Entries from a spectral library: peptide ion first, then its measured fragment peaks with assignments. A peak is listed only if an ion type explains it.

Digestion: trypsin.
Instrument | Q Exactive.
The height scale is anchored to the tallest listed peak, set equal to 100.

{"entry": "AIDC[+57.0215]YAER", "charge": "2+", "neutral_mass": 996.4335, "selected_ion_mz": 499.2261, "m_z": [102.056, 112.088, 136.076, 157.134, 175.119, 185.129, 201.087, 276.066, 287.135, 304.162, 358.174, 375.200, 395.138, 439.131, 521.236, 538.263, 681.269, 698.293, 796.296, 813.321], "int": [15, 4, 28, 97, 51, 12, 4, 17, 5, 6, 6, 13, 4, 9, 4, 25, 5, 55, 5, 100], "label": ["imm E", "imm R-NH3", "imm Y", "a2+", "y1+", "b2+", "internal-AE", "internal-DC[+57.0215]", "y2-NH3+", "y2+", "y3-NH3+", "y3+", "internal-C[+57.0215]YA", "internal-DC[+57.0215]Y", "y4-NH3+", "y4+", "y5-NH3+", "y5+", "y6-NH3+", "y6+"]}
Probability: 99%